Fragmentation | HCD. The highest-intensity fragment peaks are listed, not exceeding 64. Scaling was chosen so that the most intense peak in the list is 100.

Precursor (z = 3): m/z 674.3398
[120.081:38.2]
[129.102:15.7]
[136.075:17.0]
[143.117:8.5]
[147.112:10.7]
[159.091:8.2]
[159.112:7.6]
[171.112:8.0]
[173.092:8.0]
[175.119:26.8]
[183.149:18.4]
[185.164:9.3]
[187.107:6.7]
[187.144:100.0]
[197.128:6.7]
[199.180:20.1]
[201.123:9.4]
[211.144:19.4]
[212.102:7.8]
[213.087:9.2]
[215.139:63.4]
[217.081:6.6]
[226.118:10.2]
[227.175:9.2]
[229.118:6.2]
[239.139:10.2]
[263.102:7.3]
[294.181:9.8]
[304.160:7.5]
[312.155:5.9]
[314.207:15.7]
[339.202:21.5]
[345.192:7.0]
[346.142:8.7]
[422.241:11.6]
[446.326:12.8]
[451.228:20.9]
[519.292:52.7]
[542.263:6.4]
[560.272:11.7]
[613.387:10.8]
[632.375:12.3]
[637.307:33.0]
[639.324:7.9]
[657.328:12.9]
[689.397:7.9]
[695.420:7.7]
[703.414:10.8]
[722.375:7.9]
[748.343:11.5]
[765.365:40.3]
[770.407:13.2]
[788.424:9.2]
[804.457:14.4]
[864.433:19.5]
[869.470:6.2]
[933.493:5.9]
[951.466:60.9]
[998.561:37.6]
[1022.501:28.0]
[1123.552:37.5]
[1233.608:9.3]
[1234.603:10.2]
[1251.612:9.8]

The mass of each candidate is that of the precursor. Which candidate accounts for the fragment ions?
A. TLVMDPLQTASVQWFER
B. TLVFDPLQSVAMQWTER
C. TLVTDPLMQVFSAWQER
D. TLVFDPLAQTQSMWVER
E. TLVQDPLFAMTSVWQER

A, i.e. TLVMDPLQTASVQWFER.

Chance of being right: 99%
Peak labels:
| m/z | ion |
|---|---|
| 120.081 | imm(F) |
| 159.091 | imm(W) |
| 159.112 | SV-CO internal |
| 173.092 | TA internal |
| 175.119 | y1 |
| 183.149 | PL-CO internal |
| 187.107 | SV internal |
| 187.144 | a2 |
| 197.128 | b2-H2O |
| 211.144 | PL internal |
| 213.087 | DP internal |
| 215.139 | b2 |
| 226.118 | y3++ |
| 304.160 | y2 |
| 314.207 | b3 |
| 339.202 | PLQ internal |
| 346.142 | VMD internal |
| 451.228 | y3 |
| 542.263 | b5-H2O |
| 560.272 | b5 |
| 637.307 | y4 |
| 657.328 | b6 |
| 722.375 | y12-H2O++ |
| 748.343 | y5-NH3 |
| 765.365 | y5 |
| 770.407 | b7 |
| 864.433 | y6 |
| 951.466 | y7 |
| 1022.501 | y8 |
| 1123.552 | y9 |
| 1233.608 | y10-H2O |
| 1234.603 | y10-H2O 13C |
| 1251.612 | y10 |